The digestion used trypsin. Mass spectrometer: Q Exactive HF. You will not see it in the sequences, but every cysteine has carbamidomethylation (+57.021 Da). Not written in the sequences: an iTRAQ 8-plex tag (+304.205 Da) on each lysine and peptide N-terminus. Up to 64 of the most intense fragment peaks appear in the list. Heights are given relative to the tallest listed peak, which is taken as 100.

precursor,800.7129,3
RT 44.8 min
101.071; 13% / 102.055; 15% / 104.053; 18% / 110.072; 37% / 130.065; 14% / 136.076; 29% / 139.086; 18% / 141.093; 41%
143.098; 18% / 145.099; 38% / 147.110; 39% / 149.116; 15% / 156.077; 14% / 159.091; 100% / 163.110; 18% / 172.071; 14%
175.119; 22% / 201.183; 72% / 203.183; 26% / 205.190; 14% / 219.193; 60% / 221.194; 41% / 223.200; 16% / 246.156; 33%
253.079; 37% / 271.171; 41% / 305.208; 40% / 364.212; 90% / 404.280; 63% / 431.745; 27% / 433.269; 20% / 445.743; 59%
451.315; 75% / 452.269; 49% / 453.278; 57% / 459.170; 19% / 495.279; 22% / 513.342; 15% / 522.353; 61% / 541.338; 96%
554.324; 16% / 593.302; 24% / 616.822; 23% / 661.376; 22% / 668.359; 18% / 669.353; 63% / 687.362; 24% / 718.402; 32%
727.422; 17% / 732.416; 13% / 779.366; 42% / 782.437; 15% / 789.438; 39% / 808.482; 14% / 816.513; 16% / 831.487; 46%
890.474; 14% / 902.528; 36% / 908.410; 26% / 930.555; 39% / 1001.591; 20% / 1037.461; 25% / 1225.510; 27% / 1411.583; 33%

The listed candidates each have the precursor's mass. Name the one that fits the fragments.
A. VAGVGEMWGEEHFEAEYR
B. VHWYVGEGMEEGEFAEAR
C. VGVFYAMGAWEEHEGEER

VHWYVGEGMEEGEFAEAR, choice B.

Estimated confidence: 99%
Assigned peaks: 102.055 imm E, 104.053 imm M, 110.072 imm H, 136.076 imm Y, 159.091 imm W, 175.119 y(1), 246.156 y(2), 271.171 b(2)^2, 364.212 b(3)^2, 404.280 b(1), 445.743 b(4)^2, 495.279 b(5)^2, 513.342 a(2), 541.338 b(2), 593.302 y(5), 616.822 b(8)^2, 727.422 b(3), 779.366 y(7), 890.474 b(4), 908.410 y(8), 1037.461 y(9), 1225.510 y(11), 1411.583 y(13)